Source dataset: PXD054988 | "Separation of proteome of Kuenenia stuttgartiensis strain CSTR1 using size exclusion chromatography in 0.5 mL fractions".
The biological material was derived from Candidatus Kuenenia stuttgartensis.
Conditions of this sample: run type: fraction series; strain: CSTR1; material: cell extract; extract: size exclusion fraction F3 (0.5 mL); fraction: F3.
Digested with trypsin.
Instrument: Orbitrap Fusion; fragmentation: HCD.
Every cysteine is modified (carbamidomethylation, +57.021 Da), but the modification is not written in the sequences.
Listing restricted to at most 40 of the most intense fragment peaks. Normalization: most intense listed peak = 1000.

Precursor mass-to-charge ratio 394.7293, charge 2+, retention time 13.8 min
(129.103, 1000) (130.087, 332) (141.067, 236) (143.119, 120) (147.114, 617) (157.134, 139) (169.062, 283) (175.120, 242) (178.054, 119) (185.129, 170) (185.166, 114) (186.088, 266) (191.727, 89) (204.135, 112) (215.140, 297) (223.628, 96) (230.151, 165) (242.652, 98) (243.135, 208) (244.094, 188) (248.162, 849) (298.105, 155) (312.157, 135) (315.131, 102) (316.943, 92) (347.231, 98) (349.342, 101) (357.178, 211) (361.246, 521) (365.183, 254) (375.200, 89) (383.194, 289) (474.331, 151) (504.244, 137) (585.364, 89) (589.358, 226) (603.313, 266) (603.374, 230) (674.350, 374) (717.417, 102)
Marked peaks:
147.114 → y1 +K
248.162 → y2 +T
361.246 → y3 +I
474.331 → y4 +I
603.374 → y5 +E
717.417 → y6 +N
186.088 → b2 +AN
315.131 → b3 +E
129.103 → y1-H2O
130.087 → y1-NH3
230.151 → y2-H2O
585.364 → y5-H2O
169.062 → b2-NH3
298.105 → b3-NH3
215.140 → int. IT
243.135 → int. EI
244.094 → int. NE
357.178 → int. NEI
Likeliest peptide: ANEIITK
Match confidence: very high, 99%
Alternative assignments: none close
Modifications: none | Elemental formula: C34H61N9O12 | Calculated mass: 787.4440 Da | Mass error: +0.1 ppm | Intensity explained: 62% | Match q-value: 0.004 | Species: Kuenenia stuttgartiensis